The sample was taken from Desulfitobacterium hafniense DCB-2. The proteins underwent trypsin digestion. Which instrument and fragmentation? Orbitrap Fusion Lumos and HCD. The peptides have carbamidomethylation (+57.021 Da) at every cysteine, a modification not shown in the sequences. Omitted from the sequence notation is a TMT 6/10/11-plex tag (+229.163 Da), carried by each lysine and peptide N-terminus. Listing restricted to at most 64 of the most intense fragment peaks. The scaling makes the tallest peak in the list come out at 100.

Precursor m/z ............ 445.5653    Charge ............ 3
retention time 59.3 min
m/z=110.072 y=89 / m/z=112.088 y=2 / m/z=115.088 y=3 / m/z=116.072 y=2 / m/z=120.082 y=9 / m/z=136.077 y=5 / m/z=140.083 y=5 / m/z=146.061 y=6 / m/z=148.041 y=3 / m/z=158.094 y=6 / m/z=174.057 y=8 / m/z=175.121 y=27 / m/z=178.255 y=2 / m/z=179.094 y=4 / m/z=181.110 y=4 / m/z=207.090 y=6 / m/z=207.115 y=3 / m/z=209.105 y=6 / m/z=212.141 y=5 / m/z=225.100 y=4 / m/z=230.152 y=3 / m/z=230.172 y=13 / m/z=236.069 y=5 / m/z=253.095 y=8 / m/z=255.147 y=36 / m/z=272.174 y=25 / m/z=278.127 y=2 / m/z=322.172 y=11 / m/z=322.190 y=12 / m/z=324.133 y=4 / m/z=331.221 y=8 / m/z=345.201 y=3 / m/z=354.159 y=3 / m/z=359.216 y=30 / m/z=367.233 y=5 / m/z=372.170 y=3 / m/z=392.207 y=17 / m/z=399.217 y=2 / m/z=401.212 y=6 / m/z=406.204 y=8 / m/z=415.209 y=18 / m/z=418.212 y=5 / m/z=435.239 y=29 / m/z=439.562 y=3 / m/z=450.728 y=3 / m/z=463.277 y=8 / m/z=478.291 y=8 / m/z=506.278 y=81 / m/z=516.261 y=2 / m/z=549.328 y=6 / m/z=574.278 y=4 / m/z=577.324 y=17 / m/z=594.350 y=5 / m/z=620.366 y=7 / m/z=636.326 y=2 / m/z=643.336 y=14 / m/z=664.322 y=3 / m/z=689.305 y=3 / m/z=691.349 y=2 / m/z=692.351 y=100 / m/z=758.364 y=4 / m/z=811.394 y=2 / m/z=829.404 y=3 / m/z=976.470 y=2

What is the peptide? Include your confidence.
EFADHAYPR
Confidence: almost certain, 99%
Lower-ranked matches: none

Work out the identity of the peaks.
b4 = 692.351, imm. H = 110.072, y2-NH3 = 255.147, b1 = 359.216, y3 = 435.239, y1 = 175.121, y2 = 272.174, b5++ = 415.209, b3 = 577.324, y5 = 643.336, intact tag = 230.172, y5++ = 322.172, imm. F = 120.082, a2 = 478.291, a1 = 331.221, internal DH = 253.095, b5-H2O++ = 406.204, y1-NH3 = 158.094, internal HA = 209.105, a3 = 549.328, imm. Y = 136.077, y3-NH3 = 418.212, internal DH-CO = 225.100, internal ADH = 324.133, internal HA-CO = 181.110, y6 = 758.364, b5 = 829.404, p-H2O+++ = 439.562, internal HAY = 372.170, b6++ = 450.728, y8 = 976.470, b5-H2O = 811.394, imm. R-NH3 = 112.088

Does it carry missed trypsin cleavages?
It has none.

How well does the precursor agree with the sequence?
That is an error of +9.2 ppm, since the calculated m/z is 445.5612.

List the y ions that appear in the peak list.
y1, y2, y3, y5, y6 and y8.

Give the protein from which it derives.
Beta-lactamase domain protein (Dhaf_0271, B8G0S0), residues 12 to 20.